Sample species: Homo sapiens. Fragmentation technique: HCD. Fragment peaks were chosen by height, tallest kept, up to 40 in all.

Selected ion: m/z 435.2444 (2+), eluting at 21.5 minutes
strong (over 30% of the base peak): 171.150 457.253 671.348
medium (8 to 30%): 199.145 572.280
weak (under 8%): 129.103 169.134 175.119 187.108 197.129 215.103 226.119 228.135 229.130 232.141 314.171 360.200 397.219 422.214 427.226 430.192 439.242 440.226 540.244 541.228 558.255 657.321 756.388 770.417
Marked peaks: y4 (457.253), y6 (671.348), a2 (171.150), b2 (199.145), y5 (572.280), y7 (770.417), y4^2+ (229.130), y4-NH3 (440.226), internal PQ (226.119), internal VD (215.103), y4-H2O (439.242), internal VD-CO (187.108), y1 (175.119), y2 (232.141), internal VVD (314.171), y3 (360.200)
Ranked matches:
1. VVVDPQGR | 99%
Precursor error: -2.8 ppm
Source protein: Receptor-type tyrosine-protein phosphatase R (PTPRR, Q15256)
Protein's organism: Homo sapiens
Neutral mass: 868.474 Da
Order taken from the database: none